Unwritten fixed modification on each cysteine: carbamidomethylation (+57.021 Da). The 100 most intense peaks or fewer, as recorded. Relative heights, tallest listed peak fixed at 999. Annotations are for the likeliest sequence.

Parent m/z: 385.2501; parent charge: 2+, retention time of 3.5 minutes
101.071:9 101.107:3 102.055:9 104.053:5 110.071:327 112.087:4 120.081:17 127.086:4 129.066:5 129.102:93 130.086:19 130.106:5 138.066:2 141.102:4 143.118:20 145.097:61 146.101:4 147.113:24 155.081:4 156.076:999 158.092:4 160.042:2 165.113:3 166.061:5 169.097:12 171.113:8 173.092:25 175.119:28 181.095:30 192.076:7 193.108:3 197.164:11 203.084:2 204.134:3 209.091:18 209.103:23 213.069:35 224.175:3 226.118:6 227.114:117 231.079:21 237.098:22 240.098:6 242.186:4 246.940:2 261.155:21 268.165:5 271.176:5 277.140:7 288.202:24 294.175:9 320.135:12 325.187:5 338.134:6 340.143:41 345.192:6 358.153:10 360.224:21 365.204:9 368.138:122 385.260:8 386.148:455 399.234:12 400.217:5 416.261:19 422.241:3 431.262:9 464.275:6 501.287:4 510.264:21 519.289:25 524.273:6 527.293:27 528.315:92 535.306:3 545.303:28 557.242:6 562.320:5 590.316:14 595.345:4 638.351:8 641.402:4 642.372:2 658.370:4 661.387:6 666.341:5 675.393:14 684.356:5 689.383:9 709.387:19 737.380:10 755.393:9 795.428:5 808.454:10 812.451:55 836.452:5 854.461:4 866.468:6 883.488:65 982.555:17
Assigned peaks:
147.113,y1 +K
204.134,y2 +G
261.155,y3 +G
360.224,y4 +V
431.262,y5 +A
528.315,y6 +P
641.402,y7 +I
242.186,b2 +KI
129.102,y1-H2O
130.086,y1-NH3
224.175,b2-H2O
101.107,a1
130.106,y1-H2O iso1
Leading candidate: KIPAVGGK
Confidence: 90%
Next best: nothing close
Modifications: none
Explained intensity: 9%
Bonds covered: 7 of 7
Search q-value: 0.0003

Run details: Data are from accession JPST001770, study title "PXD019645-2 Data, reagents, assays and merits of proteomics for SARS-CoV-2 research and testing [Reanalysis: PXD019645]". Protease for the digest: trypsin. Mass spectrometer: Orbitrap Fusion Lumos.